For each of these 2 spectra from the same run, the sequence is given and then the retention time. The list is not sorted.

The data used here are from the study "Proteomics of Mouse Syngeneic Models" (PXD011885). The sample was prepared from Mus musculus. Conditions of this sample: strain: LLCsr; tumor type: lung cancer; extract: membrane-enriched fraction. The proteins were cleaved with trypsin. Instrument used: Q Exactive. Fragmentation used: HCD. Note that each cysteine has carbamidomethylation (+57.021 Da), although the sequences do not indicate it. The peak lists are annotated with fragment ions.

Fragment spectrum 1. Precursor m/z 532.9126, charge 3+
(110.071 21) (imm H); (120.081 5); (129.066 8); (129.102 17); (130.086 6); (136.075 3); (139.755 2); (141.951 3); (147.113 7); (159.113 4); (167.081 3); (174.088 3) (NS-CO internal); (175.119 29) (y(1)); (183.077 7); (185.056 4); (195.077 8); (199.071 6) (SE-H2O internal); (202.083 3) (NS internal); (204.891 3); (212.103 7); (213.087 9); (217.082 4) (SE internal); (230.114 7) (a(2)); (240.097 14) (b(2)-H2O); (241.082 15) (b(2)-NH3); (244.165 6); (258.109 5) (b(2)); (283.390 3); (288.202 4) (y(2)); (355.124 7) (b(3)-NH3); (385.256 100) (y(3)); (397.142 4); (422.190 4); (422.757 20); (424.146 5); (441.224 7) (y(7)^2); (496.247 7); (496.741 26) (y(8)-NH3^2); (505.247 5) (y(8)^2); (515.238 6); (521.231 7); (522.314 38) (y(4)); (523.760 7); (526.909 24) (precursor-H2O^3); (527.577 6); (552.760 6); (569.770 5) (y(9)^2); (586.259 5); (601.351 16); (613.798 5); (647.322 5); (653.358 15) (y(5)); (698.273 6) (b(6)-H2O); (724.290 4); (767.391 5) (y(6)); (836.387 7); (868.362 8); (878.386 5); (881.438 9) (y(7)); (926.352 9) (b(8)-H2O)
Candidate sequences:
- QENSEQNNMHPIR, 99%
RT: 35.2 min

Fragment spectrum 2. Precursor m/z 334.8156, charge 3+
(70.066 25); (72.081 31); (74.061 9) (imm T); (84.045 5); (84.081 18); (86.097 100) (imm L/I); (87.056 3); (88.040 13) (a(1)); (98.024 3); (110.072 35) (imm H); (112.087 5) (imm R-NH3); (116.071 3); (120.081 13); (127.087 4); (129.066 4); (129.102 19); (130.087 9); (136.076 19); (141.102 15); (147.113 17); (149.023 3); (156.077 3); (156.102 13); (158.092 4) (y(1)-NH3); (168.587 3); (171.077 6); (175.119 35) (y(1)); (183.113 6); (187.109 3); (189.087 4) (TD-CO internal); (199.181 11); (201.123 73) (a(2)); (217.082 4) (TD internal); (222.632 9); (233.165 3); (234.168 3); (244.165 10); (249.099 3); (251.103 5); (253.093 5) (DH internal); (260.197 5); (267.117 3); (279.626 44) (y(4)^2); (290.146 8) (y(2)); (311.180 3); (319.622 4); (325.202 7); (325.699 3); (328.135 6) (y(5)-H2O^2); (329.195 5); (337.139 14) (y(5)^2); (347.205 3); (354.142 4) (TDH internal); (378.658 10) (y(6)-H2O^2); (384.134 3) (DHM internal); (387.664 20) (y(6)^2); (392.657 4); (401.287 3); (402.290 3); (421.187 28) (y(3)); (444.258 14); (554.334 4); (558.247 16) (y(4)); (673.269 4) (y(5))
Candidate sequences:
- DITDHMDR, 99%
RT: 39.9 min